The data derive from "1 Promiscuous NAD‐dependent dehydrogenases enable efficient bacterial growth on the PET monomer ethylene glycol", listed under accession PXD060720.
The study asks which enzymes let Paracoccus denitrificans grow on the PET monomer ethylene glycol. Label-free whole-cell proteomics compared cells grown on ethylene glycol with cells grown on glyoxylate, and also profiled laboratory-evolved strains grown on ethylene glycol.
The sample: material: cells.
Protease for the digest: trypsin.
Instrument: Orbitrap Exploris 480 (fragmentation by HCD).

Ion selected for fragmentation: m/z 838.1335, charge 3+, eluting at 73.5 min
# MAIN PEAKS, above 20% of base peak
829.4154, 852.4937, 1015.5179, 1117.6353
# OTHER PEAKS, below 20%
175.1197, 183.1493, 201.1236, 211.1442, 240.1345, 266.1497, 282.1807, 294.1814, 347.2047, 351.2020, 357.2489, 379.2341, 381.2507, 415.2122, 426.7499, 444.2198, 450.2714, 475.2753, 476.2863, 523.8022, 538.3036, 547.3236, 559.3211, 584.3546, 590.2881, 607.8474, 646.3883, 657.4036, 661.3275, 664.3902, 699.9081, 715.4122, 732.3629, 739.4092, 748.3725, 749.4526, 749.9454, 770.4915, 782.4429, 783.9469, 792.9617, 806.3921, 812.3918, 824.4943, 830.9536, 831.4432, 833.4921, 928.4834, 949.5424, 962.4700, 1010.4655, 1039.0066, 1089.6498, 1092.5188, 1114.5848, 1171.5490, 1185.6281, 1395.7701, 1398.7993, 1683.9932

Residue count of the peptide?
Residue count: 26.

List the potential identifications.
SEARPVVLPPAPIAVSVPAAGADTAR
Assignment confidence: firm

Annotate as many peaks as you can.
y1 175.12 | y3 347.20 | y6 590.29 | y7 661.33 | y8 732.36 | y9 829.42 | y9²⁺ 415.21 | y10 928.48 | y11 1015.52 | y12 1114.58 | y13 1185.63 | y15 1395.77 | y18²⁺ 830.95 | b4 444.22 | b7 739.41 | b8 852.49 | b8²⁺ 426.75 | b9 949.54 | b9²⁺ 475.28 | b10²⁺ 523.80 | b11 1117.64 | b11²⁺ 559.32 | b12²⁺ 607.85 | b13²⁺ 664.39 | b14 1398.80 | b14²⁺ 699.91 | b16²⁺ 792.96 | y9-NH3 812.39 | b16-H2O²⁺ 783.95 | b17-H2O²⁺ 833.49 | a8 824.49 | int(LP-CO) 183.15 | int(LP) 211.14 | int(PAA) 240.13 | int(PPA) 266.15 | int(API) 282.18 | int(LPPA) 379.23 | int(PIAV) 381.25 | int(PAPIA) 450.27 | int(PPAPI) 476.29 | int(PPAPIA) 547.32

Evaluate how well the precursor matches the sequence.
Error in ppm: -0.9 (calculated m/z 838.1343).

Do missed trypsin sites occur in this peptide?
No missed sites.

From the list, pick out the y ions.
y1, y3, y6, y7, y8, y9, y10, y11, y12, y13, y15 and y18.

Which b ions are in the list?
b4, b7, b8, b9, b10, b11, b12, b13, b14 and b16.